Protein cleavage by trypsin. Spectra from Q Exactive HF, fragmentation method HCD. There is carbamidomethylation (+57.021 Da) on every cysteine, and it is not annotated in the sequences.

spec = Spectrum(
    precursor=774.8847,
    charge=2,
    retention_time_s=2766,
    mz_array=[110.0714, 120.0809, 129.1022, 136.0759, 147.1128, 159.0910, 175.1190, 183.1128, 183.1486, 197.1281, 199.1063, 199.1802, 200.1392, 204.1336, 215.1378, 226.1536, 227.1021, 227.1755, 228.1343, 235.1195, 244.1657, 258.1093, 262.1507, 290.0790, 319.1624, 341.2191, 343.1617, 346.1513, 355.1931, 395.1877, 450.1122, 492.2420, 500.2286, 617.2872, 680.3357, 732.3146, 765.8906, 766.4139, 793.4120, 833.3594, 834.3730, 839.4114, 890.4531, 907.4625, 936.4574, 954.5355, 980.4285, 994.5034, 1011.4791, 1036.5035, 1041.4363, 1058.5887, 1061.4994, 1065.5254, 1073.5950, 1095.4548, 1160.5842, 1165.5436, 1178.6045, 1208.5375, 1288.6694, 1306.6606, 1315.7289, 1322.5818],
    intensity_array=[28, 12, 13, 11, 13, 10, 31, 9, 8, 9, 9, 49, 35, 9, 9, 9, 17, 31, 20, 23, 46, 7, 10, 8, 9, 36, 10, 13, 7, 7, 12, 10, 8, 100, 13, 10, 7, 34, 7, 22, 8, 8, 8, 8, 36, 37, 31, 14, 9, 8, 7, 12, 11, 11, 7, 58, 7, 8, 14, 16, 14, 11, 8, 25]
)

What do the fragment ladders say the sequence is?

Precursor m/z = 774.8847, charge = 2+, neutral mass = 1547.755 Da.

Beginning at water plus a proton (19.018), read the y ions from the C-terminus:
y1 175.1190: +156.1012 = R
y2 262.1507: +87.0317 = S
y? 617.2872: +355.1365 = a gap that this step does not resolve
y? 732.3146: +115.0274 = D
y? 833.3594: +101.0448 = T
y? 980.4285: +147.0691 = F
y? 1095.4548: +115.0263 = D
y? 1208.5375: +113.0827 = L/I
y? 1322.5818: +114.0443 = N
Step from the final y ion to the whole peptide (MH+): 226.18 = maybe L/I + L/I

b-ion series, N-terminus onward, starting at 1.007 (a proton):
b2 227.1755: +226.1682 = maybe L/I + L/I
b3 341.2191: +114.0436 = N

Putting the steps together: <226.1682>NLDFTD<355.1365>SR. This is not a full sequence. Read L as L or I.

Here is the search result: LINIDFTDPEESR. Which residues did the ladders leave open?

Gap 226.1682 -> LI (226.168)
Gap 355.1365 -> PEE (355.138)
Its calculated mass is 1547.747 Da, and the precursor gives 1547.755.

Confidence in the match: 99%
Matched peaks: [(120.08, "imm(F)"), (175.12, "y1"), (199.18, "a2"), (227.18, "b2"), (262.15, "y2"), (341.22, "b3"), (343.16, "int(NID)"), (617.29, "y5"), (732.31, "y6"), (833.36, "y7"), (980.43, "y8"), (1095.45, "y9"), (1208.54, "y10"), (1322.58, "y11")]